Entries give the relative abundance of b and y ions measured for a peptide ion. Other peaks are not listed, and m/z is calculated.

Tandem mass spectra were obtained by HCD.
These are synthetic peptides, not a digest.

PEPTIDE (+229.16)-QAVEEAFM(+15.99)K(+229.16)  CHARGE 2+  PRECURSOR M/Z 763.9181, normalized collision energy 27
358.229,"999" "b1"
429.266,"649" "b2"
528.334,"599" "b3"
786.419,"549" "b5"
657.377,"430" "b4"
376.276,"410" "y1"
741.417,"410" "y4"
857.457,"410" "b6"
999.502,"370" "y6"
1169.607,"330" "y8"
870.459,"250" "y5"
670.380,"240" "y3"
523.311,"210" "y2"
1004.525,"210" "b7"
1098.570,"210" "y7"

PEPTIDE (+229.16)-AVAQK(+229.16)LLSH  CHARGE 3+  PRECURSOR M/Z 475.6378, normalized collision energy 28
635.418,"999" "b8^2+"
591.902,"889" "b7^2+"
535.360,"509" "b6^2+"
156.077,"500" "y1"
478.818,"410" "b5^2+"
243.109,"260" "y2"
356.193,"40" "y3"
469.277,"40" "y4"
471.313,"30" "b3"
400.276,"20" "b2"
599.371,"20" "b4"
301.207,"10" "b1"
413.771,"10" "y5^2+"

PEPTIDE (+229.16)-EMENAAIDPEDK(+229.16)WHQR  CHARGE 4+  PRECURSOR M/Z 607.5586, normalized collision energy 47
359.213,"999" "b1"
733.339,"799" "b4"
619.296,"779" "b3"
490.253,"719" "b2"
175.119,"410" "y1"
662.852,"350" "y8^2+"
492.290,"320" "y5^2+"
804.376,"260" "b5"
303.178,"180" "y2"
440.236,"170" "y3"
549.804,"110" "y6^2+"
626.316,"80" "y4"
875.413,"80" "b6"
614.325,"60" "y7^2+"
442.237,"30" "y8^3+"
720.365,"20" "y9^2+"
994.495,"20" "b13^2+"
220.622,"10" "y3^2+"

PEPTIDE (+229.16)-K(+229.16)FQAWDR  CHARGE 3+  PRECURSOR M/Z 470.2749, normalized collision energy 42
175.119,"999" "y1"
431.781,"390" "b3^2+"
467.300,"150" "b4^2+"
367.752,"120" "b2^2+"
617.853,"110" "b6^2+"
294.218,"90" "b1^2+"
547.262,"90" "y4"
822.389,"80" "y6"
476.225,"50" "y3"
290.146,"40" "y2"
675.321,"40" "y5"
560.339,"20" "b5^2+"
587.428,"20" "b1"
862.555,"10" "b3"

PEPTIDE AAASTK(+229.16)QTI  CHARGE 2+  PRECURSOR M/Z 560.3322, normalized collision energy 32
143.081,"999" "b2"
906.546,"689" "y6"
214.119,"500" "b3"
718.466,"500" "y4"
819.514,"470" "y5"
233.150,"460" "y2"
759.456,"460" "b6"
977.583,"280" "y7"
132.102,"200" "y1"
380.232,"190" "b6^2+"
887.515,"180" "b7"
301.151,"140" "b4"

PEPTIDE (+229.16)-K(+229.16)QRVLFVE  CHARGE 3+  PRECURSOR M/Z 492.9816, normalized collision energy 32
615.908,"999" "b6^2+"
148.060,"416" "y1"
542.374,"416" "b5^2+"
665.442,"250" "b7^2+"
247.129,"166" "y2"

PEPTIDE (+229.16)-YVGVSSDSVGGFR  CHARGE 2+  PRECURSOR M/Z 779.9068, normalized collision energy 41
622.331,"999" "y6"
393.234,"799" "b1"
175.119,"450" "y1"
549.323,"420" "b3"
648.392,"280" "b4"
937.483,"280" "b7"
492.302,"260" "b2"
1067.512,"200" "y11"
1166.580,"160" "y12"
436.230,"120" "y4"
911.422,"120" "y9"
1024.515,"120" "b8"
735.424,"110" "b5"
535.299,"90" "y5"
379.209,"70" "y3"
737.358,"60" "y7"
322.187,"50" "y2"
824.390,"50" "y8"
822.456,"30" "b6"
1010.490,"30" "y10"
1180.605,"20" "b10"
1237.626,"20" "b11"
1123.583,"10" "b9"

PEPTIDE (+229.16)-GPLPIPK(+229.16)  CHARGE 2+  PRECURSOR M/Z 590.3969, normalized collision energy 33
473.328,"999" "y2"
497.328,"430" "b3"
683.465,"400" "y4"
707.465,"340" "b5"
287.192,"250" "b1"
893.602,"80" "y6"
586.413,"50" "y3"
594.381,"50" "b4"
376.276,"30" "y1"
384.244,"30" "b2"
342.236,"20" "y4^2+"
796.549,"20" "y5"
447.305,"10" "y6^2+"